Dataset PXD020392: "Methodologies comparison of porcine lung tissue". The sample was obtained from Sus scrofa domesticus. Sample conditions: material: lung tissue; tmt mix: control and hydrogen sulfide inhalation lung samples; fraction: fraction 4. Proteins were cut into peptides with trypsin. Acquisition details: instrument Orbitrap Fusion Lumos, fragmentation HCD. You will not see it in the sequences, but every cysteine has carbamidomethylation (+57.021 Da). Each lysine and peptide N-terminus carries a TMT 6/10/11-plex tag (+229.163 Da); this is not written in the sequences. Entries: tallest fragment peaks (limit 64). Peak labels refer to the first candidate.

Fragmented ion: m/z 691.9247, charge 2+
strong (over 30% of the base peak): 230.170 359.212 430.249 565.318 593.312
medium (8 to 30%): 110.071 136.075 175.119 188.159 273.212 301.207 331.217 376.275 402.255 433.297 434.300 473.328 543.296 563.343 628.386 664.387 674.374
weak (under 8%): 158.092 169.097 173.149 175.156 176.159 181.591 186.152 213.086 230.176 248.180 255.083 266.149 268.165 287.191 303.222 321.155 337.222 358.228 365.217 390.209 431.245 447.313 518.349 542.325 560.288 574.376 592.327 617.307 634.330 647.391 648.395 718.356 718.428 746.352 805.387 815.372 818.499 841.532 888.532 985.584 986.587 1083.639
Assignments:
mz,ion
376.28,y1 +K
447.31,y2 +A
518.35,y3 +A
647.39,y4 +E
718.43,y5 +A
888.53,y7 +AV
985.58,y8 +P
301.21,b1 +A
273.21,a1
230.17,tag ion
Candidate peptides: {"APPAVAEAAK": "probable, 90%"}
Modifications: only the fixed ones | Formula: C57[13C]8H109N13[15N]2O17 | Mass error: +1.0 ppm | Cleavages seen: 8 of 9 | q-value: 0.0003 | Residues whose order the peaks leave open: A4-V5